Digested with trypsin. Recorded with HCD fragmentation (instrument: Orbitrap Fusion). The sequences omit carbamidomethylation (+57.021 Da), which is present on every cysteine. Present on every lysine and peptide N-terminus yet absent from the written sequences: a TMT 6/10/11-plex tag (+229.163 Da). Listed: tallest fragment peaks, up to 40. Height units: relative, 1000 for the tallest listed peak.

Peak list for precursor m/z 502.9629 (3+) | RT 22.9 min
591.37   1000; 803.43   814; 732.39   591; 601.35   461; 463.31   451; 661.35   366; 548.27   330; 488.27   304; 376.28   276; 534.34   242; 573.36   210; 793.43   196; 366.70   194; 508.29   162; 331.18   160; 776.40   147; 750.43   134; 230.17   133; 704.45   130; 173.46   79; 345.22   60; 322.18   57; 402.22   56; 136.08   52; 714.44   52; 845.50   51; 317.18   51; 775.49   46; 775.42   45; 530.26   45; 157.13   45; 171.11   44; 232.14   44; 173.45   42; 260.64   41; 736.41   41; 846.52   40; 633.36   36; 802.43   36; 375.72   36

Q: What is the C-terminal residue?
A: K (lysine).

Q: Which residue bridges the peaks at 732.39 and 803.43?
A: Observed difference: 71.04. Matching residue: alanine (A). Residue mass: 71.04.

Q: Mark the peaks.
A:
376.28  y1 +K
463.31  y2 +S
534.34  y3 +A
591.37  y4 +G
704.45  y5 +L
775.49  y6 +A
846.52  y7 +A
548.27  b3 +GCT
661.35  b4 +L
732.39  b5 +A
803.43  b6 +A
573.36  y4-H2O
530.26  b3-H2O
633.36  a4
171.11  internal LG
230.17  cleaved tag

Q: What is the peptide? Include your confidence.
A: {"GCTLAALGASK": "almost certain"}